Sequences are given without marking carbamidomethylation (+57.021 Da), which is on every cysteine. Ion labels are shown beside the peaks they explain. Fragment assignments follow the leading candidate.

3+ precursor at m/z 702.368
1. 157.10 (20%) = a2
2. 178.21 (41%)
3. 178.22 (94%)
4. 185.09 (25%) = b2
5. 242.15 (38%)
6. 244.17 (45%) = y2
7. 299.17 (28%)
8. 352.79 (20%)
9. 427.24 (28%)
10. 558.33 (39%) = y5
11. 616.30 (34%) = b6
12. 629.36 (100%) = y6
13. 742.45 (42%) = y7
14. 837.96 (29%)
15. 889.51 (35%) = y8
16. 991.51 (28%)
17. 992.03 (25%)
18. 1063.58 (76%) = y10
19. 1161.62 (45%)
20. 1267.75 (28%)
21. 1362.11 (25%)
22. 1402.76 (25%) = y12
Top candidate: SPTTTQSPK[GG]SSFLASLNPK (prob. 99%)
Elemental formula: C91H149N25O32
Backbone bonds with an ion: 9 of 18
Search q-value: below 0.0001
Residues the ladder does not order: S1-P2, T3-Q6, P8-K9, S15-N17, P18-K19

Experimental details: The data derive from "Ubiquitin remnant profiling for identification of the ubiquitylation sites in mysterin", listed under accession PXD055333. Species sampled: Homo sapiens. Recorded for this sample: strain: HEK293T; material: cells; genotype: mysterin RING finger and ATPase mutant (H4014N/K2426A/K2775A) overexpression; extract: K-ε-GG ubiquitin remnant peptide enrichment. Proteins were proteolysed with trypsin. Precursors were fragmented using HCD; instrument: Orbitrap Fusion Lumos.